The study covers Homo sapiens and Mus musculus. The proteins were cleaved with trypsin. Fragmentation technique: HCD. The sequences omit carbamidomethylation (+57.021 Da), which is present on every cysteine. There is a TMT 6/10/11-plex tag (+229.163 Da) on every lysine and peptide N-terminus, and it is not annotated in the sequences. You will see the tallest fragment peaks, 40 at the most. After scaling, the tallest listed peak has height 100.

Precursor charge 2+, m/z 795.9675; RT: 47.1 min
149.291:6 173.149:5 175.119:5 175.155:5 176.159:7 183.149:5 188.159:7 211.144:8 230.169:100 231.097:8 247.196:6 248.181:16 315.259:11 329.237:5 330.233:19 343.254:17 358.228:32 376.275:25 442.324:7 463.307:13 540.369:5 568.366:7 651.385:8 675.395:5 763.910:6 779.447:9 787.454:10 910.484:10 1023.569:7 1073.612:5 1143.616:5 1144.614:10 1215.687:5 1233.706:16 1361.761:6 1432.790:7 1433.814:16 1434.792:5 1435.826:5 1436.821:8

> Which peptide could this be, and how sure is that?
QPIIMQSTSK, probability 99%

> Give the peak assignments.
intact tag = 230.169; a1 = 330.233; b1 = 358.228; y1 = 376.275; y2 = 463.307; a3 = 540.369; b3 = 568.366; y4 = 651.385; y5 = 779.447; parent-NH3++ = 787.454; y6 = 910.484; y7 = 1023.569; y9-H2O = 1215.687; y9 = 1233.706

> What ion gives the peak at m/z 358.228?
Peak at m/z 358.228, assigned b1: the first residue (Q), charge 1+.

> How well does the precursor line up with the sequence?
Compared with the calculated m/z (795.9681), the error amounts to -0.8 ppm.